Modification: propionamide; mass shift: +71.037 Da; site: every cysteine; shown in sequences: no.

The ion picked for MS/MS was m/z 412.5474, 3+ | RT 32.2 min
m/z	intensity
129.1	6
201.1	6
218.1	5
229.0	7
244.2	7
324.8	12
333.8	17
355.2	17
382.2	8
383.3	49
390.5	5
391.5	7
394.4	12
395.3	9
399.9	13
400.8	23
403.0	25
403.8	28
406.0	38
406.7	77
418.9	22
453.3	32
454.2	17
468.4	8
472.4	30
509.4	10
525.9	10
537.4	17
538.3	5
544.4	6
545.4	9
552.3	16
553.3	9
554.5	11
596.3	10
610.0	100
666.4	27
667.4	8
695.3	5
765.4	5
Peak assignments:
537.4,y_4
666.4,y_5 +E
333.8,y_5(2+)
765.4,y_6 +V
383.3,y_6(2+)
418.9,y_7(2+) +A
468.4,y_8(2+) +V
525.9,y_9(2+) +D
554.5,y_10(2+) +G
129.1,y_1-H2O
324.8,y_5-H2O(2+)
382.2,b_4-H2O
453.3,b_5-H2O
552.3,b_6-H2O
472.4,b_9-H2O(2+)
545.4,b_10(2+) or y_10-H2O(2+)
406.7,precursor-H2O(3+)
538.3,y_4 iso1
667.4,y_5 iso1
Sequence: QGDVAVEDFKK
Confidence in the match: 99%
Theoretical neutral mass: 1234.6194 Da
Error: +0.8 ppm
Share of listed intensity explained: 51%
Bonds covered: 7 of 10
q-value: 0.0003
Organism: Clostridioides difficile
Stretches of unproven order: D8-K11

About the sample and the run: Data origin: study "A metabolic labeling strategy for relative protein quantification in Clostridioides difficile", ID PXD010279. The biological source of the sample is Clostridioides difficile 630. The sample: strain: 630Δerm; material: cells; extract: cytosolic protein fraction; medium: brain heart infusion (BHI) complex medium; time: late exponential phase; internal standard: 15N-labelled cells grown on 15N-CDCM. The sample was digested using trypsin. Spectra were recorded on LTQ Orbitrap Velos using CID fragmentation. Fragment m/z values are accurate only to about 0.5.